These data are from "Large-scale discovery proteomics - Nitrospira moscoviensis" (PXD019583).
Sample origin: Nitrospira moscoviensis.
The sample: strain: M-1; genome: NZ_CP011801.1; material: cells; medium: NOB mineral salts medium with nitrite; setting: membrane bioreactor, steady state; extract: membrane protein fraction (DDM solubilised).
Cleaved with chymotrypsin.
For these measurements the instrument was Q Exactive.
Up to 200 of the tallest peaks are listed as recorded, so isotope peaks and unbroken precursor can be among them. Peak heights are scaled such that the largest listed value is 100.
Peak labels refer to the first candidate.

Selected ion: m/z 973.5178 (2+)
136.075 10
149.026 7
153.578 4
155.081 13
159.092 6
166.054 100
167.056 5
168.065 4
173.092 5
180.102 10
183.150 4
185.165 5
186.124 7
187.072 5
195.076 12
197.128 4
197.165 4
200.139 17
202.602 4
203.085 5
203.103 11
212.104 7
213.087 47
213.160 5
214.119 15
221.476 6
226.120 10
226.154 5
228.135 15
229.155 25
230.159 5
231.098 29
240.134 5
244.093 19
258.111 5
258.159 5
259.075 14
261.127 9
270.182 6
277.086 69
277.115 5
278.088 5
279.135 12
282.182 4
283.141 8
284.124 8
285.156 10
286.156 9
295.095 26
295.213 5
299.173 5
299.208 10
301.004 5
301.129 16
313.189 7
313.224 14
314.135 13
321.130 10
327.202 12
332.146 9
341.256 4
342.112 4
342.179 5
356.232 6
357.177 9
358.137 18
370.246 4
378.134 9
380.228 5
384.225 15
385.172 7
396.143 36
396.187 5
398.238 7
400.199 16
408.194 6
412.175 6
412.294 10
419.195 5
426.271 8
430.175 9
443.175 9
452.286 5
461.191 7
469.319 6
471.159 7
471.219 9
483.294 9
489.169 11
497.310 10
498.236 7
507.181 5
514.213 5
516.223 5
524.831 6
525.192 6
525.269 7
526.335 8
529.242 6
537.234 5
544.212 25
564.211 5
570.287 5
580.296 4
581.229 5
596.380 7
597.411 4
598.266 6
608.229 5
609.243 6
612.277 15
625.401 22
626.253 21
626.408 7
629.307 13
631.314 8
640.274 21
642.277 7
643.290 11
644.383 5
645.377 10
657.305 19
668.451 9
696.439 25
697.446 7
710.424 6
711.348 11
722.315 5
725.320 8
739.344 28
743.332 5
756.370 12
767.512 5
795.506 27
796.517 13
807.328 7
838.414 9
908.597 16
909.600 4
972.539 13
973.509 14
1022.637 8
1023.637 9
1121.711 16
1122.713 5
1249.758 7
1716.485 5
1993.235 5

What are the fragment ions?
166.05	y1+
167.06	y1+ iso1
200.14	b2+
214.12	VGG internal
228.14	GVA internal
231.10	y2-CH4SO+
270.18	IVG internal
277.09	y2-H2O+
278.09	y2-H2O+ iso1
285.16	GGVA internal
295.10	y2+
295.21	b3-H2O+
299.17	VGAA internal
313.19	VGGV internal
313.22	b3+
327.20	VIN internal
332.15	y3-CH4SO+
341.26	KIV internal
342.18	NVGA internal
378.13	y3-H2O+
384.23	INVG internal
396.14	y3+
398.24	AVIN internal
412.29	b4+
426.27	VINV internal
452.29	b5-NH3+
461.19	y4-CH4SO+
469.32	b5+
507.18	y4-H2O+
525.19	y4+
526.34	b6+
597.41	a7+
608.23	y5-H2O+
625.40	b7+
626.41	b7+ iso1
668.45	a8+
696.44	b8+
697.45	b8+ iso1
767.51	a9+
795.51	b9+
807.33	y8-H2O+
908.60	b10+
909.60	b10+ iso1
1022.64	b11+
1023.64	b11+ iso1
1121.71	b12+
1122.71	b12+ iso1
1249.76	b14+

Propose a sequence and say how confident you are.
AKIVGGVAVINVGAATETEM[Oxidation]
Confidence in the match: 99%

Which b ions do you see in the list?
b2, b3, b4, b5, b6, b7, b8, b9, b10, b11, b12 and b14.

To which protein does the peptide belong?
Chaperonin GroEL (groEL, A0A0K2G9S5), residues 369 to 388.

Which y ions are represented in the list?
y1, y2, y3 and y4.